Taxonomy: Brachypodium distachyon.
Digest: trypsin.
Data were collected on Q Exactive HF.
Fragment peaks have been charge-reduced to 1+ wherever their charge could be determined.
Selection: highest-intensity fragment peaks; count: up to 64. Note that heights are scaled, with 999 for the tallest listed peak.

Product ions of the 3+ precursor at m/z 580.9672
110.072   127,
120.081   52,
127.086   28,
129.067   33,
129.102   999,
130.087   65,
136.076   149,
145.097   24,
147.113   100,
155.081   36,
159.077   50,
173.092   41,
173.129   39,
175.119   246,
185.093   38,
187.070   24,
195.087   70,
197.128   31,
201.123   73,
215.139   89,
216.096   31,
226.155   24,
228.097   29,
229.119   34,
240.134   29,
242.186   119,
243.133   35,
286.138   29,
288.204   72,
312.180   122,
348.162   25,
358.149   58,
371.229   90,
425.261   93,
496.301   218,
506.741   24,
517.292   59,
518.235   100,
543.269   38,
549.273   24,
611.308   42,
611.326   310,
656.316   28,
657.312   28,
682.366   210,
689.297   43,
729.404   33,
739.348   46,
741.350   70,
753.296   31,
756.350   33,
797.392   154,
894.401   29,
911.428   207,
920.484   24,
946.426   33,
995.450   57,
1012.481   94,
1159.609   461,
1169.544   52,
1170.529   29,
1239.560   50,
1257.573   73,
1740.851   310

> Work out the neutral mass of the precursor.
Computed: 1739.880 Da. Method: (m/z − 1.00728) × 3.

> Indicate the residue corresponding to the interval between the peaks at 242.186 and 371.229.
The gap amounts to 129.043; the matching residue is glutamate (E) at residue mass 129.043.

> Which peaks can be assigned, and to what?
y1 at 175.119, y2 at 312.180, y3 at 425.261, y4 at 496.301, y5 at 611.326, y6 at 682.366, y7 at 797.392, y8 at 911.428, y9 at 1012.481, y9^2 at 506.741, y11 at 1170.529, y12 at 1257.573, y15^3 at 543.269, b2 at 242.186, b3 at 371.229, b7 at 729.404, y8-NH3 at 894.401, y9-NH3 at 995.450, y12-H2O at 1239.560, y14-H2O^2 at 741.350, H immonium at 110.072

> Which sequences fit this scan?
- LKELSSATNDADALHR (98%)